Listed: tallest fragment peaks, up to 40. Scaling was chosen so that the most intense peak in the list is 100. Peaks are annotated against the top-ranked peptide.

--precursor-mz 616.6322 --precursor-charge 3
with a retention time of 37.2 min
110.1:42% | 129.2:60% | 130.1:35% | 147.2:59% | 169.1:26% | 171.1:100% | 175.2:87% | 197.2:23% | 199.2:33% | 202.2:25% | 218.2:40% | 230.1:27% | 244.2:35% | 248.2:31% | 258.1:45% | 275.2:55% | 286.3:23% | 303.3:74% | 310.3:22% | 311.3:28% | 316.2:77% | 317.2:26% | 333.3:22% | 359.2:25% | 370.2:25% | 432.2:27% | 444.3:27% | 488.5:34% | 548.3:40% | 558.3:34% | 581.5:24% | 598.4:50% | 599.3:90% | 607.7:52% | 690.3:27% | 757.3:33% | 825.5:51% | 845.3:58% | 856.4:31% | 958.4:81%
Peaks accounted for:
147.2 → y1+
218.2 → y2+
444.3 → y4+
825.5 → y15++
199.2 → b2+
757.3 → b7+
129.2 → y1-H2O+
171.1 → a2+
286.3 → a3+ or b5++
Likeliest peptide: VVDQEDADGRFATPEAK
Chance of being right: 90%
Runners-up: none close
Modified residues: none
Calculated monoisotopic mass: 1846.8697 Da
Share of listed intensity explained: 25%
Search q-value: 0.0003

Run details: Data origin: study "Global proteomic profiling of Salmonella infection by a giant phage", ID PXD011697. This one is from Salmonella phage SPN3US. The sample: material: cells; medium: M9CA medium with glucose. Peptides were generated by digestion with trypsin. The data come from Orbitrap Fusion Lumos. Fragment masses are of low resolution, good to about 0.5 m/z.